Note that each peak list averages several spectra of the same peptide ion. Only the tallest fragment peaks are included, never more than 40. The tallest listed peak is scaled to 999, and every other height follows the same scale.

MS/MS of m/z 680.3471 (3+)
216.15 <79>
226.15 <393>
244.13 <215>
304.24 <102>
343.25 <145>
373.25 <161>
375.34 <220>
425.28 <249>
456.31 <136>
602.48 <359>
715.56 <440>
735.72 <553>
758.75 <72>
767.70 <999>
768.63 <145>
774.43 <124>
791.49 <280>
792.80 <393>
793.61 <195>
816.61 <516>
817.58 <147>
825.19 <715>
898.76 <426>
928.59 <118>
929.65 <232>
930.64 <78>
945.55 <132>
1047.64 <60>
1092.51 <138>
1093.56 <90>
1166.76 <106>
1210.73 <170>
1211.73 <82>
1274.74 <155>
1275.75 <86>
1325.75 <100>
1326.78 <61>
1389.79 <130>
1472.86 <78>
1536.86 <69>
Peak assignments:
| m/z | ion |
|---|---|
| 375.34 | y3 |
| 602.48 | y5 |
| 715.56 | y6 |
| 816.61 | y7 |
| 929.65 | y8 |
| 767.70 | y13++ |
| 825.19 | y14++ |
| 898.76 | y15++ |
| 244.13 | b2 |
| 456.31 | y8-H2O++ |
| 758.75 | y13-H2O++ |
| 226.15 | b2-H2O |
| 373.25 | b3-H2O |
| 791.49 | b6-H2O |
| 945.55 | b8-H2O |
| 1092.51 | b9-H2O |
| 216.15 | a2 |
| 817.58 | y7 isotope |
| 930.64 | y8 isotope |
| 1093.56 | b9-H2O isotope |
Candidate: ENFDFRPGM(+15.99)ITINLDLK [firm, 99%]
Mods: oxidation on M9; Formula: C91H143N23O28S; Monoisotopic mass: 2038.0194 Da; Stretches of unproven order: E1-N2, F5-M9, N13-L14, D15-K17

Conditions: The sample derives from Zea mays. MS2 fragmentation method: HCD. Expect fragment mass errors of up to 0.5 m/z.